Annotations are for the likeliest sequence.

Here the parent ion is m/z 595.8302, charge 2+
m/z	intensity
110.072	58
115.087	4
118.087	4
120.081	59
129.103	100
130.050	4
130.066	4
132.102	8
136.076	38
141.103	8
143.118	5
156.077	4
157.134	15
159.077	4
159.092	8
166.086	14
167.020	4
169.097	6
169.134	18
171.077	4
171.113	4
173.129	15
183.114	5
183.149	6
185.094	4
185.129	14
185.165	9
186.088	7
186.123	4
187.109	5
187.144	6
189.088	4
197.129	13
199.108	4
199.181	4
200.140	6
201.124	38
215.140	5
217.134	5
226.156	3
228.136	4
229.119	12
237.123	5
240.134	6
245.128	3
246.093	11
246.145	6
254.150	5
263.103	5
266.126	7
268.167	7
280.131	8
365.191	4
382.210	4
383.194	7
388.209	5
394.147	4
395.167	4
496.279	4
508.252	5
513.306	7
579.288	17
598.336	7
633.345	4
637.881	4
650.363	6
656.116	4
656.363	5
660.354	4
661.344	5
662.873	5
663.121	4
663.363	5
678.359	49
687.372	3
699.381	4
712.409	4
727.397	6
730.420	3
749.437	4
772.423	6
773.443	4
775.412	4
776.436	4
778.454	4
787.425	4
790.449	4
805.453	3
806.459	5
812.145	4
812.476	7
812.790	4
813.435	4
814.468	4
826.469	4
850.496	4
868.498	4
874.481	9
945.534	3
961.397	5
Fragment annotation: 132.102 -> y1 | 246.145 -> y2 | 513.306 -> y5 | 266.126 -> b2 | 395.167 -> b3 | 508.252 -> b4 | 579.288 -> b5 | 678.359 -> b6 | 775.412 -> b7 | 388.209 -> b7(2+) | 874.481 -> b8 | 228.136 -> y2-18 | 229.119 -> y2-17 | 496.279 -> y5-17 | 660.354 -> b6-18 | 650.363 -> a6 | 268.167 -> int(AVP) | 382.210 -> int(PVAN) | 110.072 -> Imm-H
Peptide call: HQEIAVPVANL - very strong
Modifications: none
Formula: C53H87N15O16
Calculated monoisotopic mass: 1189.6455 Da
Cleavages seen: 9 of 10
Taxon: Homo sapiens
Observed mass: 1189.646 Da

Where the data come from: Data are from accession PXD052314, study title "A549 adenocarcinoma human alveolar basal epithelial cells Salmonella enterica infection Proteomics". Organisms in this study: Escherichia coli and Homo sapiens. Recorded for this sample: strain: A549; material: cells. Digestion enzyme: none used. Instrument used: Orbitrap Exploris 480. Fragmentation used: HCD.